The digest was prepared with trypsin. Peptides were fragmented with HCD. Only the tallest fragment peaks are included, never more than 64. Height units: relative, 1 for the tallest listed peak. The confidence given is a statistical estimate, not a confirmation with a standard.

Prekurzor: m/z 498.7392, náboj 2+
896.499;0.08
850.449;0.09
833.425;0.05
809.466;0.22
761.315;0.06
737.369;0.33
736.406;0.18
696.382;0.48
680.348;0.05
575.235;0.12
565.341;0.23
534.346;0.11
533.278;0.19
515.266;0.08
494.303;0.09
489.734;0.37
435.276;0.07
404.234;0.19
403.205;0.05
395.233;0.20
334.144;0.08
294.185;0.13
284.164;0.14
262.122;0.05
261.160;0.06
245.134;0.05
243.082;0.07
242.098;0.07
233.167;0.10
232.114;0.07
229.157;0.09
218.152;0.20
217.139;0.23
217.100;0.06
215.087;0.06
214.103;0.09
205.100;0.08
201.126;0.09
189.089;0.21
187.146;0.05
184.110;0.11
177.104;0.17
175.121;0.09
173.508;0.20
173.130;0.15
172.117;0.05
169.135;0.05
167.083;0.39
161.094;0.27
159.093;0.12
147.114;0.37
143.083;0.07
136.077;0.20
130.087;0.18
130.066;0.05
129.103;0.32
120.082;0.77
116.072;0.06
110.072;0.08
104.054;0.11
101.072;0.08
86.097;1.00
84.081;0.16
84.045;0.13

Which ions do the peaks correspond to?
147.114: y1 +K
218.152: y2 +A
404.234: y3 +W
533.278: y4 +E
680.348: y5 +F
737.369: y6 +G
129.103: y1-H2O
130.087: y1-NH3
201.126: y2-NH3
515.266: y4-H2O
242.098: b2-H2O
243.082: b2-NH3
575.235: b5-H2O
761.315: b6-H2O
101.072: a1
232.114: a2
489.734: precursor-H2O^2
334.144: internal GFE
84.045: E-H2O immonium
84.081: K-NH3 immonium
104.054: M immonium
120.082: F immonium
159.093: W immonium

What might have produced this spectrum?
QMGFEWAK
Assignment confidence: near certain, 99%
Other contenders: none

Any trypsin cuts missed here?
It has none.

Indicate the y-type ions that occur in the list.
y1, y2, y3, y4, y5 and y6.

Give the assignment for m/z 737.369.
That's y6 at m/z 737.369, in other words the last 6 residues (GFEWAK), charge 1+.

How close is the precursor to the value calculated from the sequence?
The error is +10.4 ppm relative to the theoretical m/z of 498.7340.